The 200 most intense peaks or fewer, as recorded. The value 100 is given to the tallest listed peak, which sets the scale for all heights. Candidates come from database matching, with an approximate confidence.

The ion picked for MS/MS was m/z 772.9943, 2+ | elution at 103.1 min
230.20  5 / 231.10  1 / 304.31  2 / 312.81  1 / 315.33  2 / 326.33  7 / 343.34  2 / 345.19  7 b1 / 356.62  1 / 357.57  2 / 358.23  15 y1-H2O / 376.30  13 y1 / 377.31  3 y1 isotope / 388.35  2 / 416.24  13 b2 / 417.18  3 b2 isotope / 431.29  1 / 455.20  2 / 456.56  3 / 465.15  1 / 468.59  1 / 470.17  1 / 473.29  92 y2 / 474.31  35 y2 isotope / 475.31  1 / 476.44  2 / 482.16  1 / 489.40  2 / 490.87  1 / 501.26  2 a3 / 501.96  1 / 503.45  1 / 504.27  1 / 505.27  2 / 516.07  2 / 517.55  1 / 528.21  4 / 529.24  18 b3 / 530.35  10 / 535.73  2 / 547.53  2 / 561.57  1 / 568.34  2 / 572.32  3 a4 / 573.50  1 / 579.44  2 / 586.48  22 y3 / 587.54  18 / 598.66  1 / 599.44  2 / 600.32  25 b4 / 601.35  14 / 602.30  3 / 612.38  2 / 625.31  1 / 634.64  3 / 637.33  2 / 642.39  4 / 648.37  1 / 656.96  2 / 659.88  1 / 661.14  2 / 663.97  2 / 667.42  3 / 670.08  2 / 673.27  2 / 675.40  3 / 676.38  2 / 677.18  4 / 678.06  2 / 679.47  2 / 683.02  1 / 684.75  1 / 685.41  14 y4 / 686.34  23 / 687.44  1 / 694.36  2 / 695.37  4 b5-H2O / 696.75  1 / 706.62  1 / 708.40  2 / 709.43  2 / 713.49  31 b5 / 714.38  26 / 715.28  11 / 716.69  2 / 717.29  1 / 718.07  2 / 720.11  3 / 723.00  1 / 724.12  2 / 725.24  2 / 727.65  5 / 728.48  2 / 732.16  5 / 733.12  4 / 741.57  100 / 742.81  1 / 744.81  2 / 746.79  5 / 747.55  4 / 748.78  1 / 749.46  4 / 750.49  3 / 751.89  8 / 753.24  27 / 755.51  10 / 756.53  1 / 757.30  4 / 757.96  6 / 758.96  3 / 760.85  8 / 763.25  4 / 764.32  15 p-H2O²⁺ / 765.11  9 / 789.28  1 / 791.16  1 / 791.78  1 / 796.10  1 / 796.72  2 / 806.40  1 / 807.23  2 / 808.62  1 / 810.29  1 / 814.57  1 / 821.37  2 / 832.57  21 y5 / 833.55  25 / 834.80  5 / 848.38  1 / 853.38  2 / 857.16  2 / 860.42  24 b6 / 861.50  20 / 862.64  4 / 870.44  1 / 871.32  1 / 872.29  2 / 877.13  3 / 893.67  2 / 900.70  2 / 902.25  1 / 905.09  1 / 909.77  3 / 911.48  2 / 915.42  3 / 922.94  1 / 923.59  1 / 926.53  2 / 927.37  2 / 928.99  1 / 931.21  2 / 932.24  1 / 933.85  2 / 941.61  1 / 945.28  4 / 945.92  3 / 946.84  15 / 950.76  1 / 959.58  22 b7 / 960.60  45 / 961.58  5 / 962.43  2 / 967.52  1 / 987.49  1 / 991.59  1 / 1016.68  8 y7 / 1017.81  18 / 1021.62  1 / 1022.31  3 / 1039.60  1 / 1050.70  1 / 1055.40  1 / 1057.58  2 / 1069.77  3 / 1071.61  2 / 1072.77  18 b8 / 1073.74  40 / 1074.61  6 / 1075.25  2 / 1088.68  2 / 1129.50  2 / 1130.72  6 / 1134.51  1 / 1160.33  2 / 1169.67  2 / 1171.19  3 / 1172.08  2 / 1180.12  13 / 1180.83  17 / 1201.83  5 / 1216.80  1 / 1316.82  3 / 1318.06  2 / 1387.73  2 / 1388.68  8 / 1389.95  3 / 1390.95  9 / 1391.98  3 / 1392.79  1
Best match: (+229.16)-N(+0.98)ALALFVLPK(+229.16), probability 0.98
Modified residues: a TMT 6/10/11-plex tag on the N-terminus, deamidation on N1 and a TMT 6/10/11-plex tag on K10 | Formula: C69[13C]8H127N13[15N]2O17 | Calculated monoisotopic mass: 1543.9743 Da | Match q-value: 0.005 | Observed mass: 1543.974 Da

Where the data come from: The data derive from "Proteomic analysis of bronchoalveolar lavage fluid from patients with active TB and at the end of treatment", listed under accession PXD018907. Sampled organism(s): Homo sapiens. Recorded for this sample: material: bronchoalveolar lavage fluid supernatant; mixed groups: active TB pretreatment and end of treatment in one TMT set; extract: albumin and IgG depleted, C18 StageTip fractionated peptides; fraction: fraction 9. The sample was digested using trypsin. Acquired on Orbitrap Fusion Lumos with CID. Fragment masses are of low resolution, good to about 0.5 m/z.